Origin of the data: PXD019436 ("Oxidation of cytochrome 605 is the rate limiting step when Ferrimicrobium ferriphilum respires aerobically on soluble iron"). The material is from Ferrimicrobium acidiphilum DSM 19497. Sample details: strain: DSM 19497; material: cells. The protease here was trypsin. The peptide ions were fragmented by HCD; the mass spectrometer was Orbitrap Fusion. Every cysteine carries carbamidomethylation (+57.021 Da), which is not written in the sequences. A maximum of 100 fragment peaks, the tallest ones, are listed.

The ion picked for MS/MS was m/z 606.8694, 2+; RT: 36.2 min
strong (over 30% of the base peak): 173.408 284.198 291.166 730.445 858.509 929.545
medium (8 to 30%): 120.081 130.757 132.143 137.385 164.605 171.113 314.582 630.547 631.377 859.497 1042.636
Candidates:
  GLLAQVQLVGSK: 0.99
Molecular formula: C54H97N15O16; Monoisotopic mass: 1211.7238 Da; Bond coverage: 6 of 11; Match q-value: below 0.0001; From protein: Uncharacterized protein (FEAC_18150, A0A0D8FT46); Taxon: Ferrimicrobium acidiphilum; Order taken from the database: G1-L2, Q7-V9, G10-K12
Annotated peaks: {"y3+": 291.166, "y6+": 631.377, "y7+": 730.445, "y8+": 858.509, "y9+": 929.545, "y10+": 1042.636, "b2+": 171.113, "b3+": 284.198}